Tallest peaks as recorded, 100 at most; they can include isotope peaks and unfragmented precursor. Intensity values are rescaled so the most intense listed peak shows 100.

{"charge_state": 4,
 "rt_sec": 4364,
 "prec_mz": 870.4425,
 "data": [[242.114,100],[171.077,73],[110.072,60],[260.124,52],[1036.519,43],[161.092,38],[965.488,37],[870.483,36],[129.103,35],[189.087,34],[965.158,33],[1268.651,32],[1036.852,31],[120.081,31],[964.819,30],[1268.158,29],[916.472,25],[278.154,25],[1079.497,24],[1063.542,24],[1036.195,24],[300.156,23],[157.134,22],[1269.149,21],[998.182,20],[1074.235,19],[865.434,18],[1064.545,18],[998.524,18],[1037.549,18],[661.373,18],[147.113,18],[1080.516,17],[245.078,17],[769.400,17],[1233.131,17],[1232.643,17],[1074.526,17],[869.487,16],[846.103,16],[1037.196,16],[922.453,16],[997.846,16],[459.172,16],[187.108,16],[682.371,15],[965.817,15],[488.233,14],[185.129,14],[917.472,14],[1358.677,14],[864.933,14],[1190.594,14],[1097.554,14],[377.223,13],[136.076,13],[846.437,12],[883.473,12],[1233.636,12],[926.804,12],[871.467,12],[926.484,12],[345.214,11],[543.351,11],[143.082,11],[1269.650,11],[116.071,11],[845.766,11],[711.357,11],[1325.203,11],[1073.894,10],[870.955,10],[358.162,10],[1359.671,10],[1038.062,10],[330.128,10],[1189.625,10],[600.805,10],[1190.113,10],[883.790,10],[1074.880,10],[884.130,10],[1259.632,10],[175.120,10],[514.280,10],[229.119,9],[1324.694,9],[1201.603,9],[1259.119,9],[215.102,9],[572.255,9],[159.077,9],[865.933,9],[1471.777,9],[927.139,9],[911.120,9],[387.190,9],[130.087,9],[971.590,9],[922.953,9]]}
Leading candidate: TSALDVDEIASSTDRPHLVIGTHFFSPAHVMK
Confidence in the match: 0.99
PTMs: none | Mass error: +1.7 ppm | Cleavages seen: 21 of 31 | Protein match: Peroxisomal bifunctional enzyme (EHHADH, Q08426) | Measured neutral mass: 3477.741 Da | Order not fixed by the main ion series: T1-S2, S11-D14, R15-V19, G21-T22, P27-A28
Labelled peaks:
* 242.11 = b3-H2O
* 171.08 = b2-H2O
* 110.07 = Imm-H
* 260.12 = b3
* 161.09 = a2
* 965.49 = y26(3+) M+2
* 129.10 = y1-H2O
* 189.09 = b2
* 965.16 = y26(3+) M+1
* 1268.65 = y23(2+) M+1
* 120.08 = Imm-F
* 964.82 = y26(3+)
* 1268.16 = y23(2+)
* 916.47 = y8
* 278.15 = y2
* 1063.54 = y9
* 1036.20 = y28(3+)
* 300.16 = internal-ALD
* 157.13 = internal-AL-CO
* 1269.15 = y23(2+) M+2
* 998.18 = y27(3+) M+1
* 1074.24 = y29(3+) M+1
* 1064.55 = y9 M+1
* 998.52 = y27(3+) M+2
* 1037.55 = y18(2+)
* 147.11 = y1
* 245.08 = internal-DE
* 769.40 = y7
* 1232.64 = y22(2+)
* 846.10 = y23(3+) M+1
* 997.85 = y27(3+)
* 459.17 = internal-DVDE
* 187.11 = internal-DV-CO
* 682.37 = y6
* 965.82 = y26(3+) M+3
* 488.23 = b5
* 185.13 = internal-AL
* 917.47 = y8 M+1
* 1358.68 = y12
* 1097.55 = y30(3+)
* 377.22 = y3
* 846.44 = y23(3+) M+2
* 883.47 = y24(3+)
* 926.48 = y25(3+)
* 1269.65 = y23(2+) M+3
* 845.77 = y23(3+)
* 1325.20 = y24(2+) M+1
* 1073.89 = y29(3+)
* 358.16 = internal-DEI
* 1359.67 = y12 M+1
* 330.13 = internal-DVD
* 600.81 = y10(2+)
* 514.28 = y4
* 229.12 = internal-LD
* 1324.69 = y24(2+)
* 215.10 = internal-DV
* 159.08 = internal-SA
* 1471.78 = y13
* 387.19 = internal-SALD
* 130.09 = y1-NH3

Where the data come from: Sample source (organism): Homo sapiens. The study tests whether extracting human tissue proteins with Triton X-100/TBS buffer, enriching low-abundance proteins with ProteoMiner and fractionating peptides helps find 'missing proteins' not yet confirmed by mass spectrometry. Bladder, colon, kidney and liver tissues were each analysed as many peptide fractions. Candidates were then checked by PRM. Experimental condition: material: liver tissue; method: LC-MS/MS, Q Exactive HF. These are HCD spectra.